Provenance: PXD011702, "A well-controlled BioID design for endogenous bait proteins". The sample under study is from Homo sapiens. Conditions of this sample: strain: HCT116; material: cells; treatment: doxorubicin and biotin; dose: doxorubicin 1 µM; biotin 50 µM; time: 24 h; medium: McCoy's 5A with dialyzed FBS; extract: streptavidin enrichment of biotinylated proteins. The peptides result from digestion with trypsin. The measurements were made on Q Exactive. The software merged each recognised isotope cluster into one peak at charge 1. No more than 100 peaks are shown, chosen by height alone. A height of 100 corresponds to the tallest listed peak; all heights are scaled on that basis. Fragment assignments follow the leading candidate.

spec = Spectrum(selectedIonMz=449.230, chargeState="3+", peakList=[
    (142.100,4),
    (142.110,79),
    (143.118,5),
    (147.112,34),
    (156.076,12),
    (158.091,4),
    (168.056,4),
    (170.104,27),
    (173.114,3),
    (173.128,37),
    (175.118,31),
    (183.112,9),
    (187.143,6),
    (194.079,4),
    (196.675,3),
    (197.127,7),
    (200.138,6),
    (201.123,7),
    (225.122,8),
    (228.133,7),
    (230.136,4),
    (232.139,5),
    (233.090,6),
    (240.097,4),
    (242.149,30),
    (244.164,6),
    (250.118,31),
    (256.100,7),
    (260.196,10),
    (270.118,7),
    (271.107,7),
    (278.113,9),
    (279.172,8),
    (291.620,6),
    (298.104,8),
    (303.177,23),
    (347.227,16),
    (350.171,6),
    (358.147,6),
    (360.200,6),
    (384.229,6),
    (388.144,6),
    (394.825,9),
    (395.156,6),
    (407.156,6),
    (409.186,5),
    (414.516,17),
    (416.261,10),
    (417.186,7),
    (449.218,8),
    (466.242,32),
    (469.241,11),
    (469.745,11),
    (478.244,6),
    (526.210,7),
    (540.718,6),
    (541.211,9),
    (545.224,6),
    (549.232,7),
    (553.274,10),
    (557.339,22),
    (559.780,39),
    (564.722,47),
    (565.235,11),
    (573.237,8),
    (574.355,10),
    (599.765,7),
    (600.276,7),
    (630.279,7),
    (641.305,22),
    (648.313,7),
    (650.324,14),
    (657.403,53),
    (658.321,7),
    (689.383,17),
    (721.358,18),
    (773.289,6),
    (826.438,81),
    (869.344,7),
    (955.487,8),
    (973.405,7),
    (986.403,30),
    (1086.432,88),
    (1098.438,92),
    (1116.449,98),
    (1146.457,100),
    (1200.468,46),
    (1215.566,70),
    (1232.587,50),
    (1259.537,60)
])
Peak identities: y1 +K 147.112 | y2 +L 260.196 | y3 +S 347.227 | y5 +NI 574.355 | y6 +D 689.383 | y7 +H 826.438 | y8 +E 955.487 | y8^2 478.244 | y9^2 +Y 559.780 | y10 +N 1232.587 | b2 +LN 228.133 | y8-H2O^2 469.241 | y10-NH3 1215.566 | b7-NH3 869.344 | a2 200.138 | internal NYE 407.156 | y8-H2O^2 iso1 469.745
Putative IDs:
* LNYEHDNISLK (0.99)
Modified residues: none
Chemical formula: C59H92N16O20
Calculated monoisotopic mass: 1344.6674 Da
Intensity explained: 23%
Precursor neutral mass: 1344.668 Da
Residues whose order the peaks leave open: N7-I8